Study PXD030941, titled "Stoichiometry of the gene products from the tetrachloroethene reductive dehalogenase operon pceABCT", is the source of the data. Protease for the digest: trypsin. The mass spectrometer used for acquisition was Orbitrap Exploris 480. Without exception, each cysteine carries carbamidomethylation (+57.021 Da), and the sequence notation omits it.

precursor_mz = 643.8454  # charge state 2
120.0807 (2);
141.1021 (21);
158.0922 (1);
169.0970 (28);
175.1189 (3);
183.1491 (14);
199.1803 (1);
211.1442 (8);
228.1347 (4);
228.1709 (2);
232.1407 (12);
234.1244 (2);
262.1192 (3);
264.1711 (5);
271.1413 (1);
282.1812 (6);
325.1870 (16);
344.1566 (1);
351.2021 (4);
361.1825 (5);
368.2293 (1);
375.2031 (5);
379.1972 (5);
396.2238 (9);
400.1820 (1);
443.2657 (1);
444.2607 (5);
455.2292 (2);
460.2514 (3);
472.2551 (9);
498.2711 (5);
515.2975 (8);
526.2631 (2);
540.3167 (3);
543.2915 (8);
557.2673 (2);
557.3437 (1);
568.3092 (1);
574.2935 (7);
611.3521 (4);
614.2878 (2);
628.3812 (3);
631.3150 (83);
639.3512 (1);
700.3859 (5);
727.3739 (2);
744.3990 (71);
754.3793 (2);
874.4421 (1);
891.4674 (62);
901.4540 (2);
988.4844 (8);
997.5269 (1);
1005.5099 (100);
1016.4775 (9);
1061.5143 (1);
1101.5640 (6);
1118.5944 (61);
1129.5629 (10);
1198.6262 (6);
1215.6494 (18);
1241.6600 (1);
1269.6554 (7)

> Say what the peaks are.
120.08: imm(F) | 141.10: a(2)+ | 158.09: y(1)-NH3+ | 169.10: b(2)+ | 175.12: y(1)+ | 183.15: internal-PL-CO | 211.14: internal-PL | 228.13: internal-LN | 232.14: y(2)+ | 234.12: internal-NF-CO | 262.12: internal-NF | 264.17: b(3)-H2O+ | 271.14: internal-GNV | 282.18: b(3)+ | 325.19: internal-PLN | 344.16: y(3)-NH3+ | 361.18: y(3)+ | 368.23: a(4)+ | 375.20: internal-LNF | 379.20: b(4)-NH3+ | 396.22: b(4)+ | 400.18: internal-GNVE | 460.25: y(4)+ | 472.26: internal-PLNF | 515.30: a(5)+ | 526.26: b(5)-NH3+ | 543.29: b(5)+ | 557.27: y(5)-NH3+ | 574.29: y(5)+ | 614.29: y(6)-NH3+ | 631.32: y(6)+ | 639.35: b(6)-NH3+ | 727.37: y(7)-NH3+ | 744.40: y(7)+ | 874.44: y(8)-NH3+ | 891.47: y(8)+ | 988.48: y(9)-NH3+ | 1005.51: y(9)+ | 1101.56: y(10)-NH3+ | 1118.59: y(10)+ | 1198.63: y(11)-NH3+ | 1215.65: y(11)+

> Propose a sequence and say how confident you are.
1. APLNFIGNVEGR [very high, 99%]

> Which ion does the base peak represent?
m/z 1005.5099 is labelled y(9)+, which refers to the last 9 residues (NFIGNVEGR), charge 1+.